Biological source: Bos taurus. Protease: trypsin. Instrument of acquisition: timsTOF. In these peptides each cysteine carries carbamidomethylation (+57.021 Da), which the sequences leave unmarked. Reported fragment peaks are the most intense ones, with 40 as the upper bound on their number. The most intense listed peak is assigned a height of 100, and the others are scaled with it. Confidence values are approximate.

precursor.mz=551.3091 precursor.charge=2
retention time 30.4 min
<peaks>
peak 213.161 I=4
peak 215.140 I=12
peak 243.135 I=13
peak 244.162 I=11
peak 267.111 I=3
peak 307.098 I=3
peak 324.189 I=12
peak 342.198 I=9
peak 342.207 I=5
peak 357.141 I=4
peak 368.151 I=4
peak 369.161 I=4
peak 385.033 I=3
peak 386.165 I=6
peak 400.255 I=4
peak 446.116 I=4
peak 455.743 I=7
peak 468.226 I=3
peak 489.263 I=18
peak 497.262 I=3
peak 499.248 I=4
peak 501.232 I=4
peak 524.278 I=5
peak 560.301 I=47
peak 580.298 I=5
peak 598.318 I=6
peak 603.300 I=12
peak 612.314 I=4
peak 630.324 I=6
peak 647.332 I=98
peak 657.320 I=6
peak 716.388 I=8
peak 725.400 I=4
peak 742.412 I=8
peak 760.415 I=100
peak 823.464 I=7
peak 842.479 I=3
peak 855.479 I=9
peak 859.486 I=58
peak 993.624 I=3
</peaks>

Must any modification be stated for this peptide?
No, none to report.

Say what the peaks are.
215.14 (a2), 243.14 (b2), 244.16 (y2), 324.19 (b3-18), 342.20 (b3), 489.26 (y5), 560.30 (y6), 647.33 (y7), 742.41 (y8-18), 760.42 (y8), 859.49 (y9)

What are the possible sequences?
#1 EIVLSAGSTPK (firm)

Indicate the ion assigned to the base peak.
The annotation at m/z 760.415 is y8, which stands for the last 8 residues (LSAGSTPK), charge 1+.

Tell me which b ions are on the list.
b2 and b3.

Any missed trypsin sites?
Missed cleavages: none.